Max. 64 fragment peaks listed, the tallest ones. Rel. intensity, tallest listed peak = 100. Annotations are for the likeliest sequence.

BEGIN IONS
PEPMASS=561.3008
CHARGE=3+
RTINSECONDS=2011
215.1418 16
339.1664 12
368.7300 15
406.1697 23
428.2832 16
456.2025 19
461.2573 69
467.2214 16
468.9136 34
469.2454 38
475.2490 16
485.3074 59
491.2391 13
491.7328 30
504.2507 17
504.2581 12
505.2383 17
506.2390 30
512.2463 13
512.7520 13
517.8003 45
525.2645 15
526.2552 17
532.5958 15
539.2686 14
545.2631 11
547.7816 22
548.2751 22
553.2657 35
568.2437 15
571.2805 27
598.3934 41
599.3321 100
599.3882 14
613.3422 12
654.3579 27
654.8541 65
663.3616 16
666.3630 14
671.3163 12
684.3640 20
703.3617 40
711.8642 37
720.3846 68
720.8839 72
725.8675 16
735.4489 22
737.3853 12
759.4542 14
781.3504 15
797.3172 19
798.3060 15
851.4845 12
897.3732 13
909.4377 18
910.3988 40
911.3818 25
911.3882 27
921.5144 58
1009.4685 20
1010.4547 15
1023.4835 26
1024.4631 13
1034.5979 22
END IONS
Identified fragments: 428.2832 = y(4), 485.3074 = y(5) +G, 598.3934 = y(6) +I, 735.4489 = y(7) +H, 921.5144 = y(9) +AD, 461.2573 = y(9) 2+, 1034.5979 = y(10) +I, 517.8003 = y(10) 2+, 599.3321 = y(11) 2+ +Y, 663.3616 = y(12) 2+ +Q, 720.3846 = y(13) 2+ +N, 654.3579 = y(12)-H2O 2+, 654.8541 = y(12)-NH3 2+, 711.8642 = y(13)-NH3 2+, 339.1664 = b(3)-H2O, 467.2214 = b(4)-H2O, 215.1418 = a(2), 406.1697 = internal-NQY, 720.8839 = y(13) 2+ 13C
Best candidate: EINQYIADHIGPIAK
Reliability: 99%
Modifications: none
Molecular formula: C76H120N20O23
Calculated mass: 1680.8835 Da
Matched intensity: 47%
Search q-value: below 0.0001
Stretches of unproven order: E1-I2, A7-D8, P12-K15

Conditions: This one is from Flavobacterium sp. F52. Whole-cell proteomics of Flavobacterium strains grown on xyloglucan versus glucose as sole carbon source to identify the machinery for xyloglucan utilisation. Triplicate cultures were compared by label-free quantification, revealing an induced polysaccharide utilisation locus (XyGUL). Sample conditions: material: whole cells; medium: minimal A medium with glucose. Digestion of the proteins employed trypsin. Spectra from Orbitrap Fusion.